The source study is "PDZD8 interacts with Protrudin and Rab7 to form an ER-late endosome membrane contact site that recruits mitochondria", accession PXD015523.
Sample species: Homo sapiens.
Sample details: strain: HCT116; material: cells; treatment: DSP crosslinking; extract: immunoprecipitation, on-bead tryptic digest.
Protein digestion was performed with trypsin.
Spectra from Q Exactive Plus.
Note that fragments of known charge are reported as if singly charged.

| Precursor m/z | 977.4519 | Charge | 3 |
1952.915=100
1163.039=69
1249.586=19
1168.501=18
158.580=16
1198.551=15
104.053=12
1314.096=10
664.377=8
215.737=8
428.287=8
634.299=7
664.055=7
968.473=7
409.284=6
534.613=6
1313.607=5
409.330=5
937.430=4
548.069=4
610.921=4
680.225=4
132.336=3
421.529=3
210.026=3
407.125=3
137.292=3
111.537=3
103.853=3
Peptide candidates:
1. SSMGATAPEAQRETVFVC[Carbamidomethyl]ASC[Carbamidomethyl]NQTLSK: possible
Fragment annotation: y20(2+) = 1163.039; y11-18 = 1249.586; y10 = 1168.501; y21(2+) = 1198.551; Imm-M = 104.053; y11(2+) = 634.299; y8 = 937.430